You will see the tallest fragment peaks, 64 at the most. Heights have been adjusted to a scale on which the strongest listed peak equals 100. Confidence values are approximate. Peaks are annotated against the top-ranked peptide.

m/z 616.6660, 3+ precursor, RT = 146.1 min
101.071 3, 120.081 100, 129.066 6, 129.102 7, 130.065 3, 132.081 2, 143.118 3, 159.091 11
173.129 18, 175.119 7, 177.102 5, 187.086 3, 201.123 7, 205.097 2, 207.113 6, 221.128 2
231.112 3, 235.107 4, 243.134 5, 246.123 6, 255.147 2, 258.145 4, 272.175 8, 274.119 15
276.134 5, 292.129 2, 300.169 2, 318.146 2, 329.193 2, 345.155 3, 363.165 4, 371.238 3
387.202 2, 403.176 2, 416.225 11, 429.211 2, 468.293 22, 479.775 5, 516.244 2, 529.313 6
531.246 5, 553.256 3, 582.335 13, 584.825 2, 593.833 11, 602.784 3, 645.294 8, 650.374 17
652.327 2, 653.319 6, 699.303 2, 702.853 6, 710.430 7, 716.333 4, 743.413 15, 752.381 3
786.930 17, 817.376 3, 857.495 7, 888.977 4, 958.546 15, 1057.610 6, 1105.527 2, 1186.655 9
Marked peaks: a2 at 101.071; Imm-F at 120.081; b2 at 129.066; Imm-W at 159.091; y1 at 175.119; int. GF-CO at 177.102; int. GF at 205.097; int. FS-CO at 207.113; int. FS at 235.107; int. IE at 243.134; int. SW-CO at 246.123; int. WI-CO at 272.175; int. SW at 274.119; b3 at 276.134; int. GFS at 292.129; int. WI at 300.169; b4-H2O at 345.155; b4 at 363.165; y3 at 371.238; int. SWI at 387.202; int. WIE at 429.211; y4 at 468.293; y8²⁺ at 479.775; int. SWIE at 516.244; y9²⁺ at 529.313; y5 at 582.335; y10-H2O²⁺ at 584.825; y10²⁺ at 593.833; y11²⁺ at 650.374; y6 at 710.430; y12²⁺ at 743.413; y13²⁺ at 786.930; y7 at 857.495; y15²⁺ at 888.977; y8 at 958.546; y9 at 1057.610; y10 at 1186.655
Candidates, best first:
  AGFSWIEVTFKNPPVR: firm
Mods: none
Formula: C88H130N22O22
Calculated mass: 1846.9730 Da
Precursor mass error: +1.7 ppm
Matched intensity: 75%
Bonds covered: 14 of 15
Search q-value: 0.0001
Observed mass: 1846.976 Da
Stretches of unproven order: P14-V15
Further peaks fit a co-eluting peptide: SLGISPFHEHAEVVFTANDSGPR [z=4] - b2 at 201.123; b3 at 258.145; y3 at 329.193; y4 at 416.225; y6 at 645.294; y7 at 716.333; y8 at 817.376

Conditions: Source species: Macaca mulatta. Recorded for this sample: material: cerebrospinal fluid. Proteolytic enzyme: trypsin. Tandem mass spectra were obtained on Q Exactive by means of HCD fragmentation.